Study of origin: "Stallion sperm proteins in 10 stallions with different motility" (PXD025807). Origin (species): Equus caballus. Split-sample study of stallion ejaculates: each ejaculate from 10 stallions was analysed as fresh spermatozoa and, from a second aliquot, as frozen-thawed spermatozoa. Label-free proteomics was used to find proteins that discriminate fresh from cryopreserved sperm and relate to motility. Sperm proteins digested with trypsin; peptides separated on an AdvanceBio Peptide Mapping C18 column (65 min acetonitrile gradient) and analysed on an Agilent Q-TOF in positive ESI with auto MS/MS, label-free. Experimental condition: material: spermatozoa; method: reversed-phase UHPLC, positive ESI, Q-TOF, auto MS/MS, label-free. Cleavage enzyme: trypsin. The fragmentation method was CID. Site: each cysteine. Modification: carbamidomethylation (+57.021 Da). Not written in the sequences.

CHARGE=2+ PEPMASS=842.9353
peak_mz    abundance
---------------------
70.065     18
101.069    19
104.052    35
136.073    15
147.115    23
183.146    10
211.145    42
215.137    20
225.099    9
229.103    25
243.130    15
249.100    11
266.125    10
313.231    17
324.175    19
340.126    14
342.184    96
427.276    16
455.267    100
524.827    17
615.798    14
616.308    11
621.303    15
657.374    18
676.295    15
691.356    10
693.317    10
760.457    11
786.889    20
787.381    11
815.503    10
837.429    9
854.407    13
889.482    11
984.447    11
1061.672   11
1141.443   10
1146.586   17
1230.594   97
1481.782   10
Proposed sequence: LPMIPGSNSLYYTTK [fairly confident, 90%]
Modified residues: none
Formula: C77H121N17O23S
Precursor error: +1.1 ppm
Explained intensity: 56%
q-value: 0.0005
Order not shown by the fragments: L1-P2, P5-T14
Fragment assignments:
147.115  y_1
1230.594  y_11
615.798  y_11(2+)
211.145  b_2
342.184  b_3
455.267  b_4
324.175  b_3-H2O
183.146  a_2
427.276  a_4
70.065  immonium P
104.052  immonium M
136.073  immonium Y